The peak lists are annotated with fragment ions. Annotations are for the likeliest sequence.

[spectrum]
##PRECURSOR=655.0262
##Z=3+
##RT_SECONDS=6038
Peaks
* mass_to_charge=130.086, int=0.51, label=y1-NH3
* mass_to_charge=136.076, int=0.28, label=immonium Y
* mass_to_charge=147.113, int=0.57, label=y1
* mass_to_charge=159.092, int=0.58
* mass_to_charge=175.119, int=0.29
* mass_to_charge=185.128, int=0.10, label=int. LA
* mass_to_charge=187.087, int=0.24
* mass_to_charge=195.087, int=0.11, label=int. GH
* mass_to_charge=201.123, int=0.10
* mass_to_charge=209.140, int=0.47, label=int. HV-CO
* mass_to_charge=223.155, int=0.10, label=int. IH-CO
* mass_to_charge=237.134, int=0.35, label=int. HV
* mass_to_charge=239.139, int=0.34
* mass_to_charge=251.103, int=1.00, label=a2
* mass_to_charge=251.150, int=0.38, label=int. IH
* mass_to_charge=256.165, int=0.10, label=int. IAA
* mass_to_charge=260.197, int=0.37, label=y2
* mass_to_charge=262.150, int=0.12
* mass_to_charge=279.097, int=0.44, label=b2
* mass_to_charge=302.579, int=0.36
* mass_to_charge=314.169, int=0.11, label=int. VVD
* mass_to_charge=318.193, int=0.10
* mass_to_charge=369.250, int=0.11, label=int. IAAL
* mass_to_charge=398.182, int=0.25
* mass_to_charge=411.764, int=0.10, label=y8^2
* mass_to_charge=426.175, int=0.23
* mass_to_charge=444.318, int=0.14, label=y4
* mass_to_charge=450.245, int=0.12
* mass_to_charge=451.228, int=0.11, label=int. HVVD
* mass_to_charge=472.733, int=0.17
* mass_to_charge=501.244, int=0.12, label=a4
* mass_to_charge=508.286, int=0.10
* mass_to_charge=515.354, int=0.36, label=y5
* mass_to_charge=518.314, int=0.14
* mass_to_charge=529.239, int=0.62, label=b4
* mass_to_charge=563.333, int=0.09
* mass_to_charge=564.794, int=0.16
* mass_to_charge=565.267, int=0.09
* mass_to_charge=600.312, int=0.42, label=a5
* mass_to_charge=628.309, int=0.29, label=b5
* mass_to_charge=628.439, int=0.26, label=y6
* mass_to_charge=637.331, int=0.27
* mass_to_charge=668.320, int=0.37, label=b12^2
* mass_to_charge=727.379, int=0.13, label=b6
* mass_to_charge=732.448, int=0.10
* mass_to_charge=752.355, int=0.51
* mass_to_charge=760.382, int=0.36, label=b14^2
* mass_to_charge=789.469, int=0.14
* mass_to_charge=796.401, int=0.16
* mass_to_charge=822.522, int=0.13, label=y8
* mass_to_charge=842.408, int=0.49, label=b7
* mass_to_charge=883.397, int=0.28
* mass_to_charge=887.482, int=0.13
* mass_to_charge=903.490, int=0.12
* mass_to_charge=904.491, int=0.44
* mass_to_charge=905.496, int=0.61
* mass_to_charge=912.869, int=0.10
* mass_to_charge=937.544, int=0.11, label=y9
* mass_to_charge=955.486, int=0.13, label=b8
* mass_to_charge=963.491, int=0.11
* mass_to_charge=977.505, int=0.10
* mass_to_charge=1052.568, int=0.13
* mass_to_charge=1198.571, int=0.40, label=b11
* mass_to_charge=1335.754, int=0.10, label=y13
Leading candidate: DYIHVVDLADGHIAALLK (99%)
Bonds covered: 14 of 17

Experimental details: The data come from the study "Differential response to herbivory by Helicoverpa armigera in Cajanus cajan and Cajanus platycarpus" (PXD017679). This one is from Cajanus cajan. Recorded for this sample: material: leaf. Enzyme: trypsin. Source instrument: Q Exactive HF.